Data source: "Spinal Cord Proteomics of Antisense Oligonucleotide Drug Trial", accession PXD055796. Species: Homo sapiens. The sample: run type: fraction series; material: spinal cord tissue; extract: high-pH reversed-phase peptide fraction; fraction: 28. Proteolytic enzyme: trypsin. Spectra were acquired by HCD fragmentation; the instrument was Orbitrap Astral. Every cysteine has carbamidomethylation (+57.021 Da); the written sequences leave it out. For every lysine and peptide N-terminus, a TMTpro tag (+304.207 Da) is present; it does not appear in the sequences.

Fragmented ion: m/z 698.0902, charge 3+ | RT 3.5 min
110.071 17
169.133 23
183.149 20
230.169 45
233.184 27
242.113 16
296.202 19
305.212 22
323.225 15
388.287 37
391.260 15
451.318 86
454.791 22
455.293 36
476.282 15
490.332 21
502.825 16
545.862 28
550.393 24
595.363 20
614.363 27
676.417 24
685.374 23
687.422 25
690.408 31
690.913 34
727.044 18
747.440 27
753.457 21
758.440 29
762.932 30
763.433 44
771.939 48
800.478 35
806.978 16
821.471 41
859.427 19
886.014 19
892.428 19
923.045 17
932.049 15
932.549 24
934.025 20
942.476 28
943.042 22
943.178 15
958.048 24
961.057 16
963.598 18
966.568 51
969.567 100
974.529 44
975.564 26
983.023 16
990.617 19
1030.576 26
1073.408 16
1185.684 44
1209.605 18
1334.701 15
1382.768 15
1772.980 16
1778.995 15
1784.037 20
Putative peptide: NGKPISSSYVK, 0.99
Molecular formula: C76[13C]21H161N17[15N]6O26
Calculated mass: 2091.2510 Da
Error: -1.1 ppm
Bond coverage: 7 of 10
From protein: ATP-dependent 6-phosphofructokinase, liver type (PFKL, P17858)
Location: 270-280
Organism: Homo sapiens
Observed mass: 2091.249 Da
Residues whose order the peaks leave open: N1-G2, P4-I5
Fragment assignments: 451.318 y1, 771.939 b9^2, 763.433 b9-17^2, 974.529 y6, 821.471 b10^2, 800.478 y4, 690.913 b8^2 iso1, 690.408 b8^2, 762.932 b9-18^2, 550.393 y2, 454.791 b3^2, 305.212 tag ion, 391.260 a1, 476.282 b2